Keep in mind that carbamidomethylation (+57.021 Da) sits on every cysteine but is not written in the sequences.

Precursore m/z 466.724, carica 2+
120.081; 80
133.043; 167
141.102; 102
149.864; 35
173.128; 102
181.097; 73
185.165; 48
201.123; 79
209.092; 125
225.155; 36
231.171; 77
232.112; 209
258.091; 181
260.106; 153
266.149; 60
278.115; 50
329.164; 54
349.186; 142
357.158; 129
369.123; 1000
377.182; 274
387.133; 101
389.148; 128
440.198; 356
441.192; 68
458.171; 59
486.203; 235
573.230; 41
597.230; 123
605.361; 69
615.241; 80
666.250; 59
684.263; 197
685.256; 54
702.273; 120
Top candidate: EPCVESLV
Estimated probability: 95%
Mods: only the fixed ones
Elemental formula: C39H65N9O15S
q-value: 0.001
Protein match: Apolipoprotein A-II (APOA2, P02652)
Residues: 27-34
Taxon: Homo sapiens
Neutral mass: 931.433 Da
Order not shown by the fragments: E1-C3, L7-V8
What each peak is: 133.043 = Imm-C(cam) | 173.128 = int SL-28 | 201.123 = int SL | 209.092 = b2-18 | 231.171 = y2 | 232.112 = int CV-28 | 258.091 = int PC | 260.106 = int CV | 357.158 = int PCV | 369.123 = b3-18 | 387.133 = b3 | 389.148 = int CVE | 486.203 = b4 | 573.230 = int PCVES | 597.230 = b5-18 | 615.241 = b5 | 684.263 = b6-18 | 702.273 = b6

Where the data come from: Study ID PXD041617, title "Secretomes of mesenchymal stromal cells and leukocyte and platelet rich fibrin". Organism of origin: Homo sapiens. The sample: material: L-PRF conditioned medium; extract: conditioned medium, 3 kDa ultrafiltration. Peptides were generated by digestion with trypsin. Acquisition details: instrument LTQ Orbitrap Elite, fragmentation HCD.